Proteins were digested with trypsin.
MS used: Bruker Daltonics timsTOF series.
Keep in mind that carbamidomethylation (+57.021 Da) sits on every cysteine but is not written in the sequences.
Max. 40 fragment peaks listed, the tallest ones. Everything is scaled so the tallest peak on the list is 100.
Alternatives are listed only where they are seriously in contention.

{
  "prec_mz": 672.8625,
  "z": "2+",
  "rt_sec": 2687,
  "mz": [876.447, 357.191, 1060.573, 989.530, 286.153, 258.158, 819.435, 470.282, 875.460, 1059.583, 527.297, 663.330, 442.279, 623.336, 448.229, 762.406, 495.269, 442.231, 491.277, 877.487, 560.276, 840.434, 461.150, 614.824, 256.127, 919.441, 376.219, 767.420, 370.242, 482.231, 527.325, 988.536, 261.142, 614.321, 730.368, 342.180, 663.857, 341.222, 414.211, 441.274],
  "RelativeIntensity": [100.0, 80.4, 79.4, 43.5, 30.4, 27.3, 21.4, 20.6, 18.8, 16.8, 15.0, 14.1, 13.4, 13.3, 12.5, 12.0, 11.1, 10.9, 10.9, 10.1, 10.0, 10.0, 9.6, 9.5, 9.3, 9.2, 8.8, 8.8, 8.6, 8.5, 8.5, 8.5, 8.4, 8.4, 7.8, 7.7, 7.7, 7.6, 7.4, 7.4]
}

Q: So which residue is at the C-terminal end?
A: The residue is lysine (K).

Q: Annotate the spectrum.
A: {"y3 +TQK": 376.219, "y9": 875.460, "y10 +L": 988.536, "y11 +A": 1059.583, "y12^2+ +W": 623.336, "b2 +VW": 286.153, "b3 +A": 357.191, "b4 +L": 470.282, "b5 +G": 527.297, "y12-H2O^2+": 614.321, "y12-NH3^2+": 614.824, "a2": 258.158, "a4": 442.279, "precursor-H2O^2+": 663.857}

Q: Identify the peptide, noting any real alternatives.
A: VWALGGVNTATQK 90%

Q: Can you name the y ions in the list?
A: y3, y9, y10, y11 and y12.

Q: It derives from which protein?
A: Calcium-activated chloride channel regulator 1 (A0A8D0YMY1, Sus scrofa), residues 675 to 687; number of other genes with the same peptide: 26.

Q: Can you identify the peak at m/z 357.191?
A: Ion b3 is the peak at m/z 357.191: the first 3 residues (VWA), charge 1+.

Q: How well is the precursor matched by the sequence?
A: The m/z should be 672.8672 in theory, so the error is -6.9 ppm.